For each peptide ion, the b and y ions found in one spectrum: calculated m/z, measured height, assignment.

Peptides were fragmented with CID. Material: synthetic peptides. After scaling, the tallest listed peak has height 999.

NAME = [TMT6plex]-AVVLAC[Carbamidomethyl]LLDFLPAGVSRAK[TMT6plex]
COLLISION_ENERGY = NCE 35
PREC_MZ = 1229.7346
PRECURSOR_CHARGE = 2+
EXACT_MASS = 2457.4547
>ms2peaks
376.276 (20) y1+;
400.276 (70) b2+;
447.313 (30) y2+;
499.344 (140) b3+;
603.414 (70) y3+;
612.428 (150) b4+;
637.893 (50) y10++;
683.465 (160) b5+;
690.446 (50) y4+;
695.406 (20) y11++;
751.948 (40) y12++;
789.514 (40) y5+;
843.496 (120) b6+;
846.536 (100) y6+;
888.506 (30) y14++;
917.573 (20) y7+;
956.580 (190) b7+;
980.566 (40) y16++;
1006.582 (20) b17++;
1014.626 (649) y8+;
1030.100 (30) y17++;
1042.100 (40) b18++;
1069.664 (220) b8+;
1079.635 (30) y18++;
1127.710 (210) y9+;
1184.691 (999) b9+;
1274.778 (739) y10+;
1331.760 (240) b10+;
1389.805 (230) y11+;
1444.844 (290) b11+;
1502.889 (170) y12+;
1615.973 (100) y13+;
1769.023 (40) b15+;
1776.004 (190) y14+;
1847.041 (170) y15+;
1960.125 (160) y16+
$$$$

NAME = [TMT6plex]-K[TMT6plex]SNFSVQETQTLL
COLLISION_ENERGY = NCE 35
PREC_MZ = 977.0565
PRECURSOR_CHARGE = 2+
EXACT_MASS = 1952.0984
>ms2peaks
561.340 (24) b6++;
587.428 (36) b1+;
625.369 (119) b7++;
674.460 (12) b2+;
689.890 (190) b8++;
740.414 (274) b9++;
788.503 (36) b3+;
804.443 (701) b10++;
832.441 (48) y7+;
854.967 (999) b11++;
911.509 (606) b12++;
935.571 (71) b4+;
1022.604 (59) b5+;
1121.672 (155) b6+;
1249.730 (95) b7+;
1378.773 (119) b8+;
1479.821 (71) b9+;
1607.879 (12) b10+
$$$$

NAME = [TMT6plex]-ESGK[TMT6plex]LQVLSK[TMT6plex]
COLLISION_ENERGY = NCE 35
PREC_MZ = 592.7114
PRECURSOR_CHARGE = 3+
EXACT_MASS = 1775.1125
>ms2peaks
359.213 (120) b1+;
376.276 (100) y1+;
430.766 (130) b4++;
446.245 (40) b2+;
463.308 (300) y2+;
487.308 (180) b5++;
503.266 (20) b3+;
551.337 (999) b6++;
576.392 (370) y3+;
600.871 (230) b7++;
637.434 (30) y7++;
657.413 (410) b8++;
665.945 (120) y8++;
675.460 (240) y4+;
700.929 (150) b9++;
709.461 (519) y9++;
803.519 (150) y5+;
860.524 (10) b4+;
916.603 (70) y6+;
973.608 (10) b5+;
1101.667 (20) b6+;
1200.735 (20) b7+;
1313.819 (20) b8+
$$$$

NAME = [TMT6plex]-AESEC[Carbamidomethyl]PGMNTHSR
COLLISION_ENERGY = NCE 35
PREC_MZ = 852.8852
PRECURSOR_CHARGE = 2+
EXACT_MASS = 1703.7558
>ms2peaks
301.207 (180) b1+;
399.210 (70) y3+;
401.685 (80) y7++;
430.250 (350) b2+;
450.211 (10) y8++;
500.258 (80) y4+;
517.282 (160) b3+;
530.227 (10) y9++;
614.300 (140) y5+;
638.264 (30) y11++;
646.325 (290) b4+;
702.785 (30) y12++;
745.341 (100) y6+;
765.829 (90) b12++;
802.362 (150) y7+;
806.355 (539) b5+;
899.415 (999) y8+;
903.408 (10) b6+;
960.429 (90) b7+;
1059.446 (380) y9+;
1091.470 (120) b8+;
1188.488 (160) y10+;
1205.513 (160) b9+;
1275.521 (280) y11+;
1306.561 (110) b10+;
1404.563 (190) y12+;
1443.619 (90) b11+;
1530.651 (130) b12+
$$$$

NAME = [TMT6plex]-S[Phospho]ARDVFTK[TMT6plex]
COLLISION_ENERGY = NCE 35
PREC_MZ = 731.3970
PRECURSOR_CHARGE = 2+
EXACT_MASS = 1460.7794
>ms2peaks
370.171 (60) b4++;
376.276 (450) y1+;
397.169 (170) b1+;
468.206 (20) b2+;
477.323 (170) y2+;
497.798 (10) y6++;
533.316 (470) y7++;
543.763 (230) b7++;
624.307 (470) b3+;
723.460 (999) y4+;
739.334 (310) b4+;
838.487 (539) y5+;
985.471 (90) b6+;
994.588 (90) y6+;
1065.625 (390) y7+;
1086.518 (30) b7+
$$$$

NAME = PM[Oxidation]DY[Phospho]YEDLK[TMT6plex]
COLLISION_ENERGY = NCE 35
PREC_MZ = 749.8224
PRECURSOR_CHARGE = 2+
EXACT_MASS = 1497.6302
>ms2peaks
245.095 (30) b2+;
360.122 (50) b3+;
376.276 (390) y1+;
448.750 (10) y5++;
489.360 (579) y2+;
570.265 (30) y6++;
603.152 (110) b4+;
604.387 (290) y3+;
627.778 (30) y7++;
701.296 (999) y8++;
733.429 (230) y4+;
766.215 (80) b5+;
895.258 (100) b6+;
896.493 (270) y5+;
1010.285 (260) b7+;
1123.369 (90) b8+;
1139.522 (80) y6+;
1254.549 (140) y7+
$$$$

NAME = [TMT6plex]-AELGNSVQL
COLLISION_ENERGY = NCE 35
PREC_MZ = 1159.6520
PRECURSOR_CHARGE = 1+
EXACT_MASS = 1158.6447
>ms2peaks
430.250 (150) b2+;
543.334 (150) b3+;
600.355 (110) b4+;
617.325 (10) y6+;
714.398 (240) b5+;
730.409 (20) y7+;
801.430 (490) b6+;
859.452 (20) y8+;
900.499 (689) b7+;
1028.557 (999) b8+
$$$$

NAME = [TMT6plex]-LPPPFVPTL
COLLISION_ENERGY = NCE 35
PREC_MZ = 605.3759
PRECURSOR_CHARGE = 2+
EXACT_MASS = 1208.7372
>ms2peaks
233.150 (20) y2+;
330.202 (609) y3+;
343.254 (50) b1+;
429.271 (30) y4+;
440.307 (40) b2+;
781.481 (30) b5+;
867.497 (60) y8+;
880.549 (999) b6+
$$$$

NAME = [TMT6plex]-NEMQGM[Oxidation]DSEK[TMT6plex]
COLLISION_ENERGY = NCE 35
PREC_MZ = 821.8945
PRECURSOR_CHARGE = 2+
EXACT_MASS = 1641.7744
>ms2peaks
376.276 (143) y1+;
473.256 (285) b2+;
592.350 (999) y3+;
604.296 (143) b3+;
732.355 (143) b4+;
1051.439 (428) b7+
$$$$

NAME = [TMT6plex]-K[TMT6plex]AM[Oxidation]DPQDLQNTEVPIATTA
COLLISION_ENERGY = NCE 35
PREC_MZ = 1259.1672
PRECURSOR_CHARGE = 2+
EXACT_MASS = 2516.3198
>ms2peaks
573.324 (210) y6+;
587.428 (50) b1+;
658.465 (20) b2+;
672.393 (30) y7+;
751.408 (50) b9++;
805.501 (20) b3+;
808.429 (70) b10++;
858.953 (40) b11++;
902.483 (20) y9+;
920.528 (500) b4+;
923.474 (509) b12++;
973.009 (999) b13++;
1021.535 (40) b14++;
1078.077 (250) b15++;
1113.596 (180) b16++;
1144.584 (10) y11+;
1145.639 (40) b6+;
1164.120 (40) b17++;
1214.643 (20) b18++;
1260.666 (60) b7+;
1373.750 (70) b8+;
1501.808 (60) b9+;
1597.807 (130) y15+;
1615.851 (30) b10+;
1716.899 (20) b11+;
1845.942 (70) b12+;
1945.010 (340) b13+
$$$$

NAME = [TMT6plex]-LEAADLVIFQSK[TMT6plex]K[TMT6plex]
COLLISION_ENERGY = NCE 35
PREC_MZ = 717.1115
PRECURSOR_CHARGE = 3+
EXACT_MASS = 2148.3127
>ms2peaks
343.254 (190) b1+;
367.270 (40) y2++;
376.276 (260) y1+;
410.786 (130) y3++;
472.297 (360) b2+;
474.816 (230) y4++;
543.334 (180) b3+;
548.350 (480) y5++;
604.892 (390) y6++;
614.371 (150) b4+;
654.426 (200) y7++;
710.968 (70) y8++;
729.398 (999) b5+;
733.534 (170) y2+;
768.482 (120) y9++;
804.000 (260) y10++;
820.566 (480) y3+;
839.519 (300) y11++;
842.482 (629) b6+;
887.529 (270) b12++;
904.040 (689) y12++;
941.551 (759) b7+;
948.624 (350) y4+;
1054.635 (350) b8+;
1095.693 (470) y5+;
1201.703 (80) b9+;
1208.777 (220) y6+;
1307.845 (50) y7+;
1329.762 (40) b10+;
1416.794 (10) b11+;
1420.929 (20) y8+
$$$$

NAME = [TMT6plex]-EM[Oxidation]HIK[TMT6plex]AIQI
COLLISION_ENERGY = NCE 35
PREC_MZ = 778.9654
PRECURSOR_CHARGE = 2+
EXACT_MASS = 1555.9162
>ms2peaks
359.213 (90) b1+;
506.248 (40) b2+;
526.345 (20) y7++;
557.328 (220) b5++;
592.847 (420) b6++;
599.863 (30) y8++;
643.307 (60) b3+;
649.389 (959) b7++;
713.418 (999) b8++;
756.391 (180) b4+;
801.540 (210) y5+;
914.624 (80) y6+;
1051.682 (90) y7+;
1113.649 (10) b5+;
1184.686 (20) b6+;
1198.718 (40) y8+;
1297.770 (30) b7+
$$$$

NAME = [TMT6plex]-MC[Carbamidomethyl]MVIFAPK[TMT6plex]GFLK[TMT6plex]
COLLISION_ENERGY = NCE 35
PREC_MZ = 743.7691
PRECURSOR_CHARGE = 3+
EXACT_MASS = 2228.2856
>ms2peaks
361.211 (50) b1+;
376.276 (250) y1+;
489.360 (70) y2+;
521.241 (80) b2+;
525.857 (20) y5++;
574.384 (999) y6++;
609.902 (280) y7++;
636.428 (90) y3+;
652.282 (210) b3+;
683.437 (210) y8++;
693.450 (440) y4+;
751.350 (160) b4+;
768.929 (80) b9++;
789.513 (150) y10++;
797.440 (50) b10++;
855.033 (40) y11++;
864.434 (260) b5+;
870.974 (120) b11++;
927.516 (90) b12++;
935.048 (220) y12++;
1011.503 (190) b6+;
1050.708 (20) y5+;
1082.540 (250) b7+;
1147.760 (190) y6+;
1218.797 (50) y7+;
1365.866 (40) y8+;
1478.950 (10) y9+
$$$$